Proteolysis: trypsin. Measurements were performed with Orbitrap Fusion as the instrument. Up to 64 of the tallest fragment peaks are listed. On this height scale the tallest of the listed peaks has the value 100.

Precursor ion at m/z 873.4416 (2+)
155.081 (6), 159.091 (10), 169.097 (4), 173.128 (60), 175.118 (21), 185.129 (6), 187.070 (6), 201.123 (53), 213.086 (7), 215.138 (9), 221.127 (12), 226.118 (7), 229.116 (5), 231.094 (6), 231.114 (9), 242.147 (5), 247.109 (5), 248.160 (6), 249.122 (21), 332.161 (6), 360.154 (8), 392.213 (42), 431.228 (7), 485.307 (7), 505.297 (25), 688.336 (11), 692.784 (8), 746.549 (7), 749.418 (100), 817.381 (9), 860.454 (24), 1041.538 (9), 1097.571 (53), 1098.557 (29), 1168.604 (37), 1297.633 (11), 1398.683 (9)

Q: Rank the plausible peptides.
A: TVFTEAGYQPFIGSTK
Probability: 99%

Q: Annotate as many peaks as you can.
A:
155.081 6 n/a
159.091 10 n/a
169.097 4 n/a
173.128 60 a(2)+
175.118 21 n/a
185.129 6 n/a
187.070 6 n/a
201.123 53 b(2)+
213.086 7 n/a
215.138 9 n/a
221.127 12 internal FT-CO
226.118 7 internal QP
229.116 5 n/a
231.094 6 n/a
231.114 9 internal FT-H2O
242.147 5 n/a
247.109 5 n/a
248.160 6 y(2)+
249.122 21 internal FT
332.161 6 n/a
360.154 8 n/a
392.213 42 y(4)+
431.228 7 b(4)-H2O+
485.307 7 n/a
505.297 25 y(5)+
688.336 11 b(7)-H2O+
692.784 8 n/a
746.549 7 n/a
749.418 100 y(7)+
817.381 9 n/a
860.454 24 y(8)-NH3+
1041.538 9 n/a
1097.571 53 y(10)+
1098.557 29 n/a
1168.604 37 y(11)+
1297.633 11 y(12)+
1398.683 9 y(13)+